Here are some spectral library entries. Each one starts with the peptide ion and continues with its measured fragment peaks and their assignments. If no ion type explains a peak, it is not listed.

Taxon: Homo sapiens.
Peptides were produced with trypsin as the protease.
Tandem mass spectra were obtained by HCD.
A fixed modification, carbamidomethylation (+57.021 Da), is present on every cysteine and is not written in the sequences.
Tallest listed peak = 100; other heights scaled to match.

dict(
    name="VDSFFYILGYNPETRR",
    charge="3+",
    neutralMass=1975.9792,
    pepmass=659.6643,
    peaks={136.076: (4, "imm(Y)"), 175.120: (3, "y(1)"), 187.108: (27, "a(2)"), 203.067: (3, "DS internal"), 207.113: (8, "SF-CO internal"), 215.103: (40, "b(2)"), 235.108: (3, "SF internal"), 284.125: (10, "b(3)-H2O"), 302.136: (10, "b(3)"), 311.138: (2, "FY internal"), 496.748: (18, "y(8)²⁺"), 553.290: (18, "y(9)²⁺"), 609.833: (25, "y(10)²⁺"), 691.365: (65, "y(11)²⁺"), 764.899: (71, "y(12)²⁺"), 838.431: (29, "y(13)²⁺"), 881.949: (100, "y(14)²⁺"), 930.465: (5, "y(15)-H2O²⁺"), 930.956: (9, "y(15)-NH3²⁺"), 939.462: (71, "y(15)²⁺"), 975.460: (8, "y(8)-NH3"), 1088.545: (3, "y(9)-NH3")}
)
Match confidence: almost certain

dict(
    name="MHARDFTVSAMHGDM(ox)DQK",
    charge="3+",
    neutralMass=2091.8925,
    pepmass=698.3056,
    peaks={101.072: (7, "imm(Q)"), 104.053: (23, "imm(M)"), 110.072: (100, "imm(H)"), 120.081: (9, "imm(F)"), 129.103: (77, "y(1)-H2O"), 130.087: (39, "y(1)-NH3"), 147.113: (51, "y(1)"), 257.161: (43, "y(2)-H2O"), 258.145: (72, "y(2)-NH3"), 269.107: (30, "b(2)"), 275.172: (46, "y(2)"), 391.676: (8, "y(7)-CH4SO²⁺"), 421.194: (31, "b(7)-H2O²⁺"), 423.675: (33, "y(7)²⁺"), 430.198: (36, "b(7)²⁺"), 479.733: (22, "b(8)²⁺"), 489.195: (10, "y(8)²⁺"), 514.245: (36, "b(9)-H2O²⁺"), 523.250: (33, "b(9)²⁺"), 523.747: (35, "b(9)²⁺ isotope"), 537.238: (10, "y(4)"), 549.760: (59, "b(10)-H2O²⁺"), 558.764: (28, "b(10)²⁺"), 645.288: (23, "y(6)-CH4SO"), 676.973: (71, "prec-CH4SO³⁺"), 692.810: (8, "b(12)²⁺"), 709.284: (50, "y(6)"), 778.847: (35, "b(14)²⁺"), 782.346: (22, "y(7)-CH4SO"), 841.372: (10, "b(7)-H2O"), 842.373: (10, "b(7)-H2O isotope"), 846.340: (44, "y(7)"), 859.388: (11, "b(7)"), 909.869: (60, "b(16)²⁺"), 910.373: (80, "b(16)²⁺ isotope"), 958.451: (9, "b(8)"), 977.380: (8, "y(8)"), 1048.419: (7, "y(9)"), 1071.457: (8, "y(10)-CH4SO"), 1116.524: (33, "b(10)"), 1135.448: (7, "y(10)"), 1219.568: (7, "a(11)"), 1247.568: (54, "b(11)")}
)
Match confidence: almost certain

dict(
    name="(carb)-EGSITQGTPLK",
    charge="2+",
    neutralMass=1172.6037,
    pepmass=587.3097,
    peaks={84.045: (22, "imm(E-H2O)"), 84.081: (14, "imm(K-NH3)"), 86.097: (100, "imm(L/I)"), 101.071: (14, "imm(Q)"), 102.055: (37, "imm(E)"), 129.102: (29, "y(1)-H2O"), 130.087: (14, "y(1)-NH3"), 145.061: (43, "a(1)"), 147.113: (38, "y(1)"), 173.056: (64, "b(1)"), 197.129: (5, "IT-H2O internal"), 201.123: (9, "SI internal"), 215.139: (13, "IT internal"), 230.078: (20, "b(2)"), 230.114: (9, "TQ internal"), 289.114: (11, "a(3)"), 299.099: (59, "b(3)-H2O"), 317.109: (28, "b(3)"), 357.250: (63, "y(3)"), 412.181: (20, "b(4)-H2O"), 458.297: (9, "y(4)"), 497.310: (7, "y(5)-H2O"), 513.228: (4, "b(5)-H2O"), 515.320: (29, "y(5)"), 626.352: (8, "y(6)-NH3"), 643.381: (18, "y(6)"), 744.427: (86, "y(7)"), 857.513: (22, "y(8)"), 983.545: (5, "y(10)-H2O"), 1001.562: (45, "y(10)")}
)
Match confidence: almost certain